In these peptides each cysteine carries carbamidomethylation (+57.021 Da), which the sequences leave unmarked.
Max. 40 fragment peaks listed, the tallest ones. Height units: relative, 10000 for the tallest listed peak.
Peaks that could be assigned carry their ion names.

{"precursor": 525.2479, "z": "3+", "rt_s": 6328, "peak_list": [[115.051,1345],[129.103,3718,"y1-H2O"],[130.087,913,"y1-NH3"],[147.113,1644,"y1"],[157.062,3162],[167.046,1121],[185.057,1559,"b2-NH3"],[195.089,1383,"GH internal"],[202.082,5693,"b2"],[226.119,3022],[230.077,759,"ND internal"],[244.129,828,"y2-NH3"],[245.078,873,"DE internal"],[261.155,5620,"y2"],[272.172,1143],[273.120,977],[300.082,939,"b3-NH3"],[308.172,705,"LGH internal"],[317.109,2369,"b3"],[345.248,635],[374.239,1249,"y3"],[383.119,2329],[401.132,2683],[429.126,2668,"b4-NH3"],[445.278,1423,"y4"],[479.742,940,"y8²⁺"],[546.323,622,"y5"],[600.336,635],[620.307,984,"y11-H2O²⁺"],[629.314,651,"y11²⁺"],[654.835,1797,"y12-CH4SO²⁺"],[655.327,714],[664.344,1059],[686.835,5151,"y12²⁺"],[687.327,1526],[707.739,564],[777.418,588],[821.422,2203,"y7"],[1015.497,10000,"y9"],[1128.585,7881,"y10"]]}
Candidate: SNDELGHM(ox)QTAINK
Estimated confidence: firm, 99%
Modifications: oxidation on M8
Molecular formula: C63H104N20O25S
Precursor error: +1.0 ppm
Backbone bonds with an ion: 11 of 13
Source protein: Methyl-accepting chemotaxis protein (EC547_07310, A0AB37UXN8)
Residues: 361-374
Order not shown by the fragments: S1-N2, M8-Q9

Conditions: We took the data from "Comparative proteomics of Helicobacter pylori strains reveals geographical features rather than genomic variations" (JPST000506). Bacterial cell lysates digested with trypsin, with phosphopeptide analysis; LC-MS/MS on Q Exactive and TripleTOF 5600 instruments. Conditions of this sample: organism: Helicobacter pylori. Digestion was done with trypsin.